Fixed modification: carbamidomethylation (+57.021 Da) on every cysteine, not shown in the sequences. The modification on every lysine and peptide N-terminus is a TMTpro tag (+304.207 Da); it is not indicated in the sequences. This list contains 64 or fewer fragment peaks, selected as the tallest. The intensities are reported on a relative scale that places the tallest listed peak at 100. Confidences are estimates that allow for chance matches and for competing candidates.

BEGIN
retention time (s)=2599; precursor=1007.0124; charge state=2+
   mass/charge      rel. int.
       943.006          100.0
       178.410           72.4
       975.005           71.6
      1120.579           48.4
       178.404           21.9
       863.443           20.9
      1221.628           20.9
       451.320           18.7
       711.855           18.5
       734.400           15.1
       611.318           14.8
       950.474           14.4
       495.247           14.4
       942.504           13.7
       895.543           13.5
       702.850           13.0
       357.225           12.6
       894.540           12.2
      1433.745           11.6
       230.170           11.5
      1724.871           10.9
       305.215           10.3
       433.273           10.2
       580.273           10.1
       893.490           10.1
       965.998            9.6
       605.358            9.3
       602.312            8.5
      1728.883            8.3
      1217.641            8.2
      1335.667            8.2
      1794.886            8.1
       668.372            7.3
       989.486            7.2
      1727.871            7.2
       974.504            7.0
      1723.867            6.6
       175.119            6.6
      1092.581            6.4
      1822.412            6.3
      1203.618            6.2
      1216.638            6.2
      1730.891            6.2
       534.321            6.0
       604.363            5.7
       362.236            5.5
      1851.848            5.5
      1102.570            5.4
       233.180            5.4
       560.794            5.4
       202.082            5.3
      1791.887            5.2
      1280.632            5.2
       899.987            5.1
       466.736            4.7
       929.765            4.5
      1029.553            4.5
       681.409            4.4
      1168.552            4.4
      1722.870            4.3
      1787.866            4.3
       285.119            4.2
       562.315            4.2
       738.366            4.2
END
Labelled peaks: 433.273 -> b1 +Q | 534.321 -> b2 +T | 605.358 -> b3 +A | 734.400 -> b4 +E | 863.443 -> b5 +E | 950.474 -> b6 +S | 1120.579 -> b8 +GI | 1221.628 -> b9 +T | 1335.667 -> b10 +N | 989.486 -> b7-H2O | 1102.570 -> b8-H2O | 1203.618 -> b9-H2O | 1092.581 -> a8 | 305.215 -> cleaved tag
Peptide: QTAEESGITNSASSTLL
Conf.: 90%
Mods: only the fixed ones | Calculated mass: 2012.0234 Da | Precursor error: -6.5 ppm | Explained intensity: 23% | Bonds covered: 9 of 16 | Precursor neutral mass: 2012.010 Da | Residues whose order the peaks leave open: G7-I8, S11-L17

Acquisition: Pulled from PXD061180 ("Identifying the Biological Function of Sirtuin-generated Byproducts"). The biological source of the sample is Homo sapiens. The digestion used trypsin. Peptides were fragmented with HCD and the spectra were recorded on Orbitrap Fusion Lumos.